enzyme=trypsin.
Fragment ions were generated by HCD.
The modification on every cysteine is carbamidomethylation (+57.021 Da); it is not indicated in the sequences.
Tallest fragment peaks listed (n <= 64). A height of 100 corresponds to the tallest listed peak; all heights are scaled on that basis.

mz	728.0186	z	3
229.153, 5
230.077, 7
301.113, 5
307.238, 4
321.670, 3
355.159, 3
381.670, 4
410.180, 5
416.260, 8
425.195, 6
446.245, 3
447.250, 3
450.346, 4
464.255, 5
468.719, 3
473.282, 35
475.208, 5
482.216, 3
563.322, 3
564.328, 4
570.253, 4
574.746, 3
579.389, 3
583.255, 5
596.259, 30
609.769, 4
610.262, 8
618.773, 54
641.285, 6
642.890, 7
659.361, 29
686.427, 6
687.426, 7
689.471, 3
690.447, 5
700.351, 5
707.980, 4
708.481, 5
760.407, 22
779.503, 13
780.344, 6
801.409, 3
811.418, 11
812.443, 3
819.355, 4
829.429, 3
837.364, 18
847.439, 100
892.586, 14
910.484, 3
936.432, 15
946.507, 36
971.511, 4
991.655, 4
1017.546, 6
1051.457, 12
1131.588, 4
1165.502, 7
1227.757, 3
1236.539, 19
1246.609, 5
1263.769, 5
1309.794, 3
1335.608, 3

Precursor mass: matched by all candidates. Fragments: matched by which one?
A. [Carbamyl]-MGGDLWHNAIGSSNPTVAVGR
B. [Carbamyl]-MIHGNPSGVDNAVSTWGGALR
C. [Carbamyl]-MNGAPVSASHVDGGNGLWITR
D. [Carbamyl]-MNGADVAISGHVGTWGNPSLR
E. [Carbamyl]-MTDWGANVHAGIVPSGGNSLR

B ([Carbamyl]-MIHGNPSGVDNAVSTWGGALR).

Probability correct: 99%
Labelled peaks: 230.077 -> internal DN | 301.113 -> internal DNA | 321.670 -> y6-NH3++ | 381.670 -> b7-H2O++ | 410.180 -> b8-H2O++ | 416.260 -> y4 | 425.195 -> b3 | 468.719 -> b9++ | 473.282 -> y5 | 482.216 -> b4 | 570.253 -> internal PSGVDN | 574.746 -> b11-NH3++ | 583.255 -> b11++ | 596.259 -> b5 | 609.769 -> b12-H2O++ | 610.262 -> b12-NH3++ | 618.773 -> b12++ | 659.361 -> y6 | 760.407 -> y7 | 780.344 -> b7 | 819.355 -> b8-H2O | 829.429 -> y8-H2O | 837.364 -> b8 | 847.439 -> y8 | 936.432 -> b9 | 946.507 -> y9 | 1017.546 -> y10 | 1051.457 -> b10 | 1131.588 -> y11 | 1165.502 -> b11 | 1236.539 -> b12 | 1246.609 -> y12 | 1335.608 -> b13